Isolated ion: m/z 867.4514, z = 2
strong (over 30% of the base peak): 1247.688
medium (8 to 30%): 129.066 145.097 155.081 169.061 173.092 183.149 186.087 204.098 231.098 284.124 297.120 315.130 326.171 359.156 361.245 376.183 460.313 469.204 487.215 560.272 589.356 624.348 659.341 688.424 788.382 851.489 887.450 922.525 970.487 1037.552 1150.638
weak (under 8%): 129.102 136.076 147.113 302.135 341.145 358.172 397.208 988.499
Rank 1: ATEGQPLDAYVEVTLK (very strong, 99%)
Molecular formula: C77H124N18O27 | Calculated mass: 1732.8883 Da | Precursor error: -0.0 ppm | Bonds covered: 13 of 15 | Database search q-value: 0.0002 | Precursor neutral mass: 1732.888 Da | Specificity: one end was not made by the enzyme | Order taken from the database: A1-T2, T14-L15
Fragment ions: y1 at 147.113 | y3 at 361.245 | y4 at 460.313 | y5 at 589.356 | y6 at 688.424 | y7 at 851.489 | y8 at 922.525 | y9 at 1037.552 | y10 at 1150.638 | y11 at 1247.688 | y11^2 at 624.348 | b2 at 173.092 | b3 at 302.135 | b4 at 359.156 | b5 at 487.215 | y1-H2O at 129.102 | b2-H2O at 155.081 | b3-H2O at 284.124 | b4-H2O at 341.145 | b5-H2O at 469.204 | a2 at 145.097 | internal-GQ at 186.087 | internal-TE at 231.098 | internal-EGQ-H2O at 297.120 | internal-EGQ at 315.130 | internal-PLD at 326.171 | internal-PLDA at 397.208 | internal-PLDAY at 560.272 | internal-PLDAYV at 659.341 | imm. Y at 136.076

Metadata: Cleavage enzyme: trypsin. Acquired on Orbitrap Exploris 480 with HCD.